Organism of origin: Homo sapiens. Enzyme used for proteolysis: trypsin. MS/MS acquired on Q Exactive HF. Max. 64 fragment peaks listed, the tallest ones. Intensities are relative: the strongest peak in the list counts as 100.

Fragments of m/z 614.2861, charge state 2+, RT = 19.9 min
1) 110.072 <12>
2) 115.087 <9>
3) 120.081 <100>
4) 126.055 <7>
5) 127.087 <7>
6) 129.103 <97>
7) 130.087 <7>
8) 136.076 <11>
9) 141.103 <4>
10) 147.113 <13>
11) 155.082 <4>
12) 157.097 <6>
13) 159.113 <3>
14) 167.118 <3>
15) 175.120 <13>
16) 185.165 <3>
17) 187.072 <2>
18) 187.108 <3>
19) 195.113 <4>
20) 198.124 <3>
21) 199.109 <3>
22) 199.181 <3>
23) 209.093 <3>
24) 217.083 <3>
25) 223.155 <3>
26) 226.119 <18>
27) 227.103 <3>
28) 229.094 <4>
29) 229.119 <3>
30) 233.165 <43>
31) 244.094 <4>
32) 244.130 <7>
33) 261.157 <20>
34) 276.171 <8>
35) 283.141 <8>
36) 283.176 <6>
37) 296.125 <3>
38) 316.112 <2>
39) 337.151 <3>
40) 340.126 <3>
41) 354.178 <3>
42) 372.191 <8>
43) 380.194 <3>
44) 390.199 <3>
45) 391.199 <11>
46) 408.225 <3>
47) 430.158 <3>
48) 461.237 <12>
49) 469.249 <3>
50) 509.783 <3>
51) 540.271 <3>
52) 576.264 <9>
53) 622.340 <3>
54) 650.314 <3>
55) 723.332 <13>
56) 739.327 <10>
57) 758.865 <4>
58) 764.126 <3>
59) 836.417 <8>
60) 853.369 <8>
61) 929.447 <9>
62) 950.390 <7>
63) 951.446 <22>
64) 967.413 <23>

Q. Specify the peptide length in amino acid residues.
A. Number of residues: 10.

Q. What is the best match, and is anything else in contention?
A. FLNNYDAENK
Probability correct: 99%
Runners-up: none

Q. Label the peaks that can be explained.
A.
120.081 Imm-F
129.103 y1-18
130.087 y1-17
136.076 Imm-Y
147.113 y1
187.072 int(DA)
229.094 int(NN)
233.165 a2
244.094 int(EN)
244.130 y2-17
261.157 b2
316.112 int(DAE)
372.191 y3-18
390.199 y3
430.158 int(DAEN)
461.237 y4
576.264 y5
739.327 y6
853.369 y7
950.390 b8-17
967.413 b8